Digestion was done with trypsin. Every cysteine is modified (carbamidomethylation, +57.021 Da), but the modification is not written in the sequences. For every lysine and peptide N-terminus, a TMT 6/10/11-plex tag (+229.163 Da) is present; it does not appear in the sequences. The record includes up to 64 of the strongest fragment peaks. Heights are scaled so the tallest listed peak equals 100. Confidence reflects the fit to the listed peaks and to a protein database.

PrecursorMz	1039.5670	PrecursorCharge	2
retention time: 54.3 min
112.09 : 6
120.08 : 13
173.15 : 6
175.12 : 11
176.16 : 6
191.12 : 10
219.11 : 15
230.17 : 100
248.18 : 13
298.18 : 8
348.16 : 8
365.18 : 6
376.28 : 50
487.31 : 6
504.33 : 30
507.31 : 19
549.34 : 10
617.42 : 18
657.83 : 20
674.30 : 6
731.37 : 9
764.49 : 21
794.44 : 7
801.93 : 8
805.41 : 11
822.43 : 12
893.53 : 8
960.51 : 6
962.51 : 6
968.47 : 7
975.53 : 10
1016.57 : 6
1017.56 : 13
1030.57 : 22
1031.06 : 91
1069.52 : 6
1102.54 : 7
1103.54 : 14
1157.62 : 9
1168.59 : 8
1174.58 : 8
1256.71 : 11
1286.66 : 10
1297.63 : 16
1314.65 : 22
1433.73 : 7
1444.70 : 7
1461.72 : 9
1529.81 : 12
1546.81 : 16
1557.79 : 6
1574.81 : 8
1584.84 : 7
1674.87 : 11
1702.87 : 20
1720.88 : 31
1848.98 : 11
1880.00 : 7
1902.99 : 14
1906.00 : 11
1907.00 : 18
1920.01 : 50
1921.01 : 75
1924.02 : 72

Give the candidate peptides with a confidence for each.
YRGSEYTVEFLQK
Conf.: 0.99

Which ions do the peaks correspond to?
112.09,Imm-R-NH3
120.08,Imm-F
230.17,tag ion
376.28,y1
487.31,y2-NH3
504.33,y2
549.34,b2
617.42,y3
657.83,b9++
731.37,b10++
764.49,y4
794.44,a5
805.41,b5-NH3
822.43,b5
893.53,y5
968.47,b6-NH3
1030.57,p-H2O++
1031.06,p-NH3++
1069.52,b7-NH3
1168.59,b8-NH3
1256.71,y8
1286.66,a9
1297.63,b9-NH3
1314.65,b9
1433.73,a10
1444.70,b10-NH3
1461.72,b10
1529.81,y11
1546.81,a11
1557.79,b11-NH3
1574.81,b11
1674.87,a12
1702.87,b12